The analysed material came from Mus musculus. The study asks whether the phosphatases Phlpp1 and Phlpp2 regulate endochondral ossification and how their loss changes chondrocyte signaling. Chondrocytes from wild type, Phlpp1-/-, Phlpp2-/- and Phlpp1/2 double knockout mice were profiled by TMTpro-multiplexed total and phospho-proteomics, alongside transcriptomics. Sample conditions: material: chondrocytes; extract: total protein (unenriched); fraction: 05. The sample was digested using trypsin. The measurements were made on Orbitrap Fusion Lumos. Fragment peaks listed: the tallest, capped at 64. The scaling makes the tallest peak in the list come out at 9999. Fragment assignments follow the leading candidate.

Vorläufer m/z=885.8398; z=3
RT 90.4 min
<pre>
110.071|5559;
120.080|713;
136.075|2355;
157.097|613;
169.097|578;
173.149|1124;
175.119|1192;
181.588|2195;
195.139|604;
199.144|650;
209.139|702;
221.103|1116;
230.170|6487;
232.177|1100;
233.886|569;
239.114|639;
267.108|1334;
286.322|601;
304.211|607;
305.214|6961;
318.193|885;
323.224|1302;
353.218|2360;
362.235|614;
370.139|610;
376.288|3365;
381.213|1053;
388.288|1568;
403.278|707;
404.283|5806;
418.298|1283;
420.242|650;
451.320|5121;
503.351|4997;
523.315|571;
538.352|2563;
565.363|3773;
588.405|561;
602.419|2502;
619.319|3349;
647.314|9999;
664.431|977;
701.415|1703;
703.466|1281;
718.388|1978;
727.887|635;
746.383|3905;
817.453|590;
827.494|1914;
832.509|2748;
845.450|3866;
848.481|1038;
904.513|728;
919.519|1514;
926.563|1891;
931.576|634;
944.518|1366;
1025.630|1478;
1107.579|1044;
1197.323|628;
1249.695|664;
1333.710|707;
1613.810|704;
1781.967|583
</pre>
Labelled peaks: 451.320 y(1) +K(+304.21), 538.352 y(2) +S, 701.415 y(3) +Y, 848.481 y(4) +F, 919.519 y(5) +A, 718.388 y(13)^3, 404.283 b(1) +(+304.21)-V, 503.351 b(2) +V, 602.419 b(3) +V, 703.466 b(4) +T, 832.509 b(5) +E, 931.576 b(6) +V, 904.513 b(11)^2, 376.288 a(1), 120.080 Imm-F, 136.075 Imm-Y, 305.214 whole tag
Call: (+304.21)-VVVTEVK(+304.21)EEDAFYSK(+304.21) (99%)
Molecular formula: C103[13C]21H198N20[15N]6O36 | Calculated mass: 2654.4989 Da | Precursor mass error: -0.5 ppm | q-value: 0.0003 | Measured neutral mass: 2654.498 Da